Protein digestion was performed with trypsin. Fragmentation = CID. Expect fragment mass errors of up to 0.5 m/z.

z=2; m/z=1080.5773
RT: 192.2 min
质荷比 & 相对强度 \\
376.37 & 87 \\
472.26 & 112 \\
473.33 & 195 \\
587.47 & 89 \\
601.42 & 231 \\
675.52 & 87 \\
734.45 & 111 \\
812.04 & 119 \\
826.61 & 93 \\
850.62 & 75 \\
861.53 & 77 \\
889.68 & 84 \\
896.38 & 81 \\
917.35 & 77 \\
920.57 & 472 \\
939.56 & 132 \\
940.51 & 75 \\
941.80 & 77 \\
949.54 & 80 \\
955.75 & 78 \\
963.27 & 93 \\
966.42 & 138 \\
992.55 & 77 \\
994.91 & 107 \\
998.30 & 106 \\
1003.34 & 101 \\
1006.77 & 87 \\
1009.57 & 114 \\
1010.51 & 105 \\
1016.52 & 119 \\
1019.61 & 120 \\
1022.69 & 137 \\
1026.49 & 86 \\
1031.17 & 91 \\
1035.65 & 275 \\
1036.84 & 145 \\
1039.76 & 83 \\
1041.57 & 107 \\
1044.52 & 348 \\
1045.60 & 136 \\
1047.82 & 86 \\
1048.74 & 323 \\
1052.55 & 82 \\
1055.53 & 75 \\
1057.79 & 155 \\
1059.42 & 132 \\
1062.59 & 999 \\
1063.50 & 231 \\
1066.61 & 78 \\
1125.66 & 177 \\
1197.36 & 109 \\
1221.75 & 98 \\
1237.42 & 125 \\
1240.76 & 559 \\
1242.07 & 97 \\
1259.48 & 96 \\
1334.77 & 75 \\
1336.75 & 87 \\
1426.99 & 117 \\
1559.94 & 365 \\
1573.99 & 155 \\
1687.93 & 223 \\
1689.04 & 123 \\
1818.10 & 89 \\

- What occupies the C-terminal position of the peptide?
  Lysine, symbol K.

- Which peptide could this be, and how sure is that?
  (tmt)-IEEPQLWDWFNPK(tmt), near certain

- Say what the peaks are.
  y1 (376.37); y2 (473.33); y3 (587.47); y4 (734.45); y5 (920.57); y6 (1035.65); y7 (1221.75); y8 (1334.77); y10 (1559.94); y12 (1818.10); b2 (472.26); b3 (601.42); b5 (826.61); b6 (939.56); b7 (1125.66); b8 (1240.76); b10 (1573.99); b11 (1687.93); b6 M+1 (940.51); y6 M+1 (1036.84)